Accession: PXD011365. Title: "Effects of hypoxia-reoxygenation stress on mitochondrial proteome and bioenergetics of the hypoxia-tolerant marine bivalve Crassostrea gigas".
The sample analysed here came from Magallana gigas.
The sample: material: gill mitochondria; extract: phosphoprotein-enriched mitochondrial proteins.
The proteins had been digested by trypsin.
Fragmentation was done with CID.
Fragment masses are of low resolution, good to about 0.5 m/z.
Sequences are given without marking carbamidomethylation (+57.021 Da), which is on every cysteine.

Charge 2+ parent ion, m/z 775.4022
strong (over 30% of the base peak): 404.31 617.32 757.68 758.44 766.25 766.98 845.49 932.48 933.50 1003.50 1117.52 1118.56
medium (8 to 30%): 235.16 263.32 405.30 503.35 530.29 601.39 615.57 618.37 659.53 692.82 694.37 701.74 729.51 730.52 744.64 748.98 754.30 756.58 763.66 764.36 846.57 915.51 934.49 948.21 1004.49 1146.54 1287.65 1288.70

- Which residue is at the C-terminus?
  Arginine (R)

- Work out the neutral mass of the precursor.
  1548.790 Da; that is (m/z − 1.00728) times 2.

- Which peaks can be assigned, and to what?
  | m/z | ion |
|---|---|
| 404.31 | y_4 |
| 503.35 | y_5 +V |
| 617.32 | y_6 +N |
| 730.52 | y_7 +I |
| 845.49 | y_8 +D |
| 932.48 | y_9 +S |
| 1003.50 | y_10 +A |
| 1117.52 | y_11 +N |
| 1287.65 | y_13 +GI |
| 694.37 | y_14++ +V |
| 263.32 | b_2 +YV |
| 618.37 | b_6 |
| 1146.54 | b_11 |
| 530.29 | b_5-NH3 |
| 601.39 | b_6-NH3 |
| 235.16 | a_2 |
| 915.51 | b_9-H2O or y_9-NH3 |
| 766.25 | precursor-H2O++ |
| 846.57 | y_8 isotope |
| 1004.49 | y_10 isotope |
| 1118.56 | y_11 isotope |
| 1288.70 | y_13 isotope |

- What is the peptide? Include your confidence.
  YVGINASDINVTAGR
Assignment confidence: 99%

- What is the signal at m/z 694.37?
  The peak at m/z 694.37 belongs to y_14++, i.e. the last 14 residues (VGINASDINVTAGR), charge 2+.

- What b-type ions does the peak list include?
  b2, b6 and b11.